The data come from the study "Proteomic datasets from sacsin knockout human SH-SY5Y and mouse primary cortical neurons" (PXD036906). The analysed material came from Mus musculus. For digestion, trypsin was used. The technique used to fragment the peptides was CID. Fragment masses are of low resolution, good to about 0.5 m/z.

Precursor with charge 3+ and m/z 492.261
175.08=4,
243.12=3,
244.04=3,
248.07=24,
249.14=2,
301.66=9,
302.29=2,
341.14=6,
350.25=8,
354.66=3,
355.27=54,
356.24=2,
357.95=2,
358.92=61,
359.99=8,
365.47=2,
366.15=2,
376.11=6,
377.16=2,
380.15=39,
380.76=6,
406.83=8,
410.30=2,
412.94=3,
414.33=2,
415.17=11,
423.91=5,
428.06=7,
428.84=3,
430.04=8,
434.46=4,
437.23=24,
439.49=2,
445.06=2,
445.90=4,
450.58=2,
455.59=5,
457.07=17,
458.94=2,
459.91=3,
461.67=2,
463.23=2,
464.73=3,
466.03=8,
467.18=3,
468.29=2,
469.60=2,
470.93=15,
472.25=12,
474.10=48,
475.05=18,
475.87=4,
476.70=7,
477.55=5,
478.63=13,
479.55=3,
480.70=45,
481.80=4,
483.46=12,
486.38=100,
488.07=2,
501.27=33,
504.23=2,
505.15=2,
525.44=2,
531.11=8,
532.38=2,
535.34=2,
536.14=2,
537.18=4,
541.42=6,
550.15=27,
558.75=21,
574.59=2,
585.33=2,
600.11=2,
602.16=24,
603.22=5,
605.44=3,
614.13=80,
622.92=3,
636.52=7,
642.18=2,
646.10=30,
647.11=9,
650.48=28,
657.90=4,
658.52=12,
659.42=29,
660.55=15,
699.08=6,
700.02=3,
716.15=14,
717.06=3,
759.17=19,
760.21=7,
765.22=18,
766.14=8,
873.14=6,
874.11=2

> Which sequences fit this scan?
{"(+229.16)-SLTDLNQDPSR": "high, 99%"}

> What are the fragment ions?
486.38 → precursor-H2O(3+)
358.92 → y3
474.10 → y4
380.15 → b5(2+)
501.27 → b7(2+)
646.10 → b4
650.48 → b10(2+)
602.16 → y5
437.23 → b6(2+)
558.75 → b8(2+)
759.17 → b5
475.05 → y4 M+1
457.07 → y4-NH3
716.15 → y6
415.17 → y7(2+)
647.11 → b4 M+1
301.66 → y5(2+)
430.04 → b2
531.11 → b3
359.99 → y3 M+1
760.21 → b5 M+1
603.22 → y5 M+1
175.08 → y1
717.06 → y6 M+1

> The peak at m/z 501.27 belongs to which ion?
m/z 501.27, ion b7(2+), the first 7 residues (SLTDLNQ), charge 2+.